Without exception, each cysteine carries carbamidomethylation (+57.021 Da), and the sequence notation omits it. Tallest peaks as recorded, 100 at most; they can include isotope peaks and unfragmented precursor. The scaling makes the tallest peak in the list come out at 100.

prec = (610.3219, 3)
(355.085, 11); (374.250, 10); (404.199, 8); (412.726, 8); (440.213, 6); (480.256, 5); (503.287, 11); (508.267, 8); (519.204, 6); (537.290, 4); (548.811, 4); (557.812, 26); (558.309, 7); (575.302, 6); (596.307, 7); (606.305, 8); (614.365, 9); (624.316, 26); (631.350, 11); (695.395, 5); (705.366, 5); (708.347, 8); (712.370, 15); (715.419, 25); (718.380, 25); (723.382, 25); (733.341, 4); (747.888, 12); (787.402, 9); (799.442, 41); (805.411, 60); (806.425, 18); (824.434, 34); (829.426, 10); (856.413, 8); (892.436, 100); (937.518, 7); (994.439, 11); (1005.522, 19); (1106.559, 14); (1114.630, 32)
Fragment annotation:
- 503.287: y4
- 631.350: y5
- 718.380: y6
- 805.411: y7
- 892.436: y8
- 1005.522: y9
- 1106.559: y10
- 705.366: y13^2+
- 624.316: b6
- 723.382: b7
- 824.434: b8
- 412.726: b8^2+
- 937.518: b9
- 787.402: y7-18
- 606.305: b6-18
- 806.425: b8-18
- 404.199: b8-17^2+
- 695.395: a7
Shortlist:
#1 SKGFGFVTLSSSQEVQK, 0.99
Modified residues: none
Calculated monoisotopic mass: 1827.9367 Da
Precursor mass error: +3.9 ppm
Backbone bonds with an ion: 9 of 16
Residues whose order the peaks leave open: S1-F4, G5-F6, E14-K17

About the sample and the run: Source organism: Arabidopsis thaliana. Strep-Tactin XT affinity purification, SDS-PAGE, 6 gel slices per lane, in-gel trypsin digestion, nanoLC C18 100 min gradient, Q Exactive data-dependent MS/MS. Protease for the digest: trypsin. Note that the instrument was Q Exactive.